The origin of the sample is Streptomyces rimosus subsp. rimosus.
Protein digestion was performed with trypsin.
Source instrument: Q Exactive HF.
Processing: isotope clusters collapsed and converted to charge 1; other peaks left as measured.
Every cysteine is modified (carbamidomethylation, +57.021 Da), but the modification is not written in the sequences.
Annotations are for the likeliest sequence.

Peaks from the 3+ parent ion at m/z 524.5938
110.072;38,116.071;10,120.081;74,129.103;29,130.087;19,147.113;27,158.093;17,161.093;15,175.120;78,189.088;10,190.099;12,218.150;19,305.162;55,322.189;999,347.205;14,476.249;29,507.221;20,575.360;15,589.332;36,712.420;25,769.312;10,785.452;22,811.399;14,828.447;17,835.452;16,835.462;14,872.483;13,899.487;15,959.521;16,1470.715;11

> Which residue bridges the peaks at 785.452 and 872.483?
The distance between the peaks is 87.031, which fits the residue mass of serine (S), 87.032.

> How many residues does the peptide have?
Number of residues: 15.

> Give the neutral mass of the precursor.
It comes to 1570.760 Da, via (m/z − 1.00728) × 3.

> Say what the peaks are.
175.12 [y1 +R] | 347.21 [y3 +TA] | 476.25 [y4 +E] | 589.33 [y5 +I] | 785.45 [y7 +PV] | 872.48 [y8 +S] | 959.52 [y9 +S] | 1470.72 [y14] | 189.09 [b2 +TS] | 158.09 [y1-NH3] | 769.31 [b8-H2O] | 161.09 [a2] | 110.07 [imm. H]

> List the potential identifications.
TSESAHSSPVIETAR
Estimated probability: 99%
Lower-ranked matches: none in contention

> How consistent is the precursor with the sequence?
Calculation gives m/z 524.5935, hence an error of +0.5 ppm.

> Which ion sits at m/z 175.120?
The peak at m/z 175.120 is assigned to y1, which represents the last residue (R), charge 1+.

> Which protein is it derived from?
Gamma-glutamyl phosphate reductase (proA3, A0ABY3ZBM5), residues 2 to 16.